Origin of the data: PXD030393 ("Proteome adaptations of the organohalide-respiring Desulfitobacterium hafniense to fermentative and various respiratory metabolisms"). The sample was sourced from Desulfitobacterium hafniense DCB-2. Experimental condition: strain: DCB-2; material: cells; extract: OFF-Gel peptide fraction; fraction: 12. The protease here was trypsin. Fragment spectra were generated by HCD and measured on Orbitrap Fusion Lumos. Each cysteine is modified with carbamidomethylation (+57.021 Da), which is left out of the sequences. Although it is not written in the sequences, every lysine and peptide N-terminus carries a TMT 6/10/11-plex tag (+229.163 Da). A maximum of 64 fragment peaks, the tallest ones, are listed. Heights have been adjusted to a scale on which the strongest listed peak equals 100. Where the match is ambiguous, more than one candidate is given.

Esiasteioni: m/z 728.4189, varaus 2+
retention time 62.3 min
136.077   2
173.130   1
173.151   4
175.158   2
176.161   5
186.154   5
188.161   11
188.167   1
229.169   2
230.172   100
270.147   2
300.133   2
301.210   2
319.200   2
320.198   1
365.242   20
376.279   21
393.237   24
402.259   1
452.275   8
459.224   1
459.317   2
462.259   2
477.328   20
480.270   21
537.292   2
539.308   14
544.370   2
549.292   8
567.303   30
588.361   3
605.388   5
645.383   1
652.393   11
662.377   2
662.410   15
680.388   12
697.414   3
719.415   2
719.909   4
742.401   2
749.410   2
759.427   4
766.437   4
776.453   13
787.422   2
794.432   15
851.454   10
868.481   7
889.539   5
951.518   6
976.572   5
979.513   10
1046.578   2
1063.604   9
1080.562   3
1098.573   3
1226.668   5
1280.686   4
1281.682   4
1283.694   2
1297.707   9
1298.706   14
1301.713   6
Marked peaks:
- 376.279: y1
- 477.328: y2
- 605.388: y3
- 662.410: y4
- 776.453: y5
- 889.539: y6
- 976.572: y7
- 1063.604: y8
- 393.237: b1
- 480.270: b2
- 567.303: b3
- 680.388: b4
- 794.432: b5
- 851.454: b6
- 979.513: b7
- 1080.562: b8
- 459.317: y2-H2O
- 588.361: y3-NH3
- 645.383: y4-NH3
- 759.427: y5-NH3
- 1046.578: y8-NH3
- 462.259: b2-H2O
- 549.292: b3-H2O
- 662.377: b4-H2O
- 365.242: a1
- 452.275: a2
- 539.308: a3
- 652.393: a4
- 766.437: a5
- 951.518: a7
- 719.415: p-H2O 2+
- 719.909: p-NH3 2+
- 300.133: int(NGQ)
- 136.077: Imm-Y
- 230.172: cleaved tag
Candidates:
1. YSSLNGQTK (almost certain)
Molecular formula: C58[13C]8H108N14[15N]2O20
Calculated monoisotopic mass: 1454.8135 Da
Mass error: +6.7 ppm
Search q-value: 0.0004
Observed mass: 1454.823 Da
Residues whose order the peaks leave open: none